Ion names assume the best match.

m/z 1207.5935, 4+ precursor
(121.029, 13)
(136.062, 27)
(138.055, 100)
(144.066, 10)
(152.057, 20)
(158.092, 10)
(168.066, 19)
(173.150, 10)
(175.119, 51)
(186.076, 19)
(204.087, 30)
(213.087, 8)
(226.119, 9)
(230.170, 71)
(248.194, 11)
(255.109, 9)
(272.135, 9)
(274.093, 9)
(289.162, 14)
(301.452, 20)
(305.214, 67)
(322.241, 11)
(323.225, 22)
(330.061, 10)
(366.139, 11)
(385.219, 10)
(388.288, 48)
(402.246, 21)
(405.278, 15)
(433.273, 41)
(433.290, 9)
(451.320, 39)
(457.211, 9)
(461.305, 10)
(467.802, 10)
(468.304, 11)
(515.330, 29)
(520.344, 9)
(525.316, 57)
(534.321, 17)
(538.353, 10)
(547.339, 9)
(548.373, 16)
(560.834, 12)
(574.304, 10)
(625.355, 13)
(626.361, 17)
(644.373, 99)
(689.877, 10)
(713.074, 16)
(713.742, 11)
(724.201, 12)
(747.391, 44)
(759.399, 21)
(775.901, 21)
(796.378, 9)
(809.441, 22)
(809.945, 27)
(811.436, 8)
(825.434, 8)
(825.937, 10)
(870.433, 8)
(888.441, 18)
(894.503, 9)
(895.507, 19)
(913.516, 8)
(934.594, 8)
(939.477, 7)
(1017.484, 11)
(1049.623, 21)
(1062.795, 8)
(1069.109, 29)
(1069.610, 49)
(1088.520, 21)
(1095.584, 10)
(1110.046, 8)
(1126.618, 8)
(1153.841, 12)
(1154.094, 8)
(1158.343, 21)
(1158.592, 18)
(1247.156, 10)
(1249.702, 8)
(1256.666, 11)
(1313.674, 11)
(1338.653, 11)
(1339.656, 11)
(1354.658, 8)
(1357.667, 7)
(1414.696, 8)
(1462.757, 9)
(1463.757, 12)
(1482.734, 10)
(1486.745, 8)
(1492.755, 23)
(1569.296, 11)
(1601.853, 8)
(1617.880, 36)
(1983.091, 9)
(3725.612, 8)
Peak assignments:
y1: 175.119
y2: 289.162
y3: 402.246
y4: 515.330
y5: 644.373
y6: 759.399
y7: 888.441
y8: 1017.484
y9: 1088.520
y11: 1617.880
y11(2+): 809.441
y13(2+): 1069.109
y13(3+): 713.074
y14(2+): 1126.618
b1: 433.273
b2(2+): 433.290
b4(2+): 574.304
b8(2+): 796.378
y1-NH3: 158.092
y2-NH3: 272.135
y3-NH3: 385.219
y5-H2O: 626.361
y7-H2O: 870.433
y16-NH3(2+): 1247.156
b3-H3PO4: 934.594
b3-H3PO4(2+): 467.802
b4-H3PO4: 1049.623
b4-H3PO4(2+): 525.316
b5-H3PO4(2+): 560.834
b6-H3PO4: 1249.702
b6-H3PO4(2+): 625.355
b7-H3PO4(2+): 689.877
b8-H3PO4(2+): 747.391
b9-H3PO4(2+): 775.901
b10-H3PO4(2+): 825.434
a1: 405.278
internal SK[TMTpro]: 520.344
tag ion: 305.214
b3-H3PO4(2+) 13C: 468.304
y11(2+) 13C: 809.945
b10-H3PO4(2+) 13C: 825.937
y13(2+) 13C: 1069.610
Interpretation: [TMTpro]-QK[TMTpro]S[Phospho]DAEEDGVTGS[Phospho]QDEEDSK[TMTpro]PK[TMTpro]AEEDEILNR via the M+2 peak
Reliability: tentative, 60%
Not ruled out: [TMTpro]-QK[TMTpro]S[Phospho]DAEEDGVT[Phospho]GSQDEEDSK[TMTpro]PK[TMTpro]AEEDEILNR via the M+2 peak [speculative, 30%]
The doubt is over which residue is modified.
Protein match: Calnexin (Canx, P35564) | Position in protein: 551-581 | Neutral mass: 4826.345 Da (M+2 peak)

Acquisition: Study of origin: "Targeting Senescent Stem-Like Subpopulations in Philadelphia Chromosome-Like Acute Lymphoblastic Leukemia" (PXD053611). The material is from Mus musculus. The sample: run type: fraction series; material: leukemia cells from xenograft; health: CRLF2-rearranged Ph-like B-cell acute lymphoblastic leukemia; treatment: ruxolitinib in vivo; extract: TiO2 phosphopeptide enrichment; mixed channels: ruxolitinib 0, 3, 7, 28, 56 days in two xenograft models; fraction: 11. Enzyme: trypsin. Instrument: Q Exactive HF; fragmentation: HCD.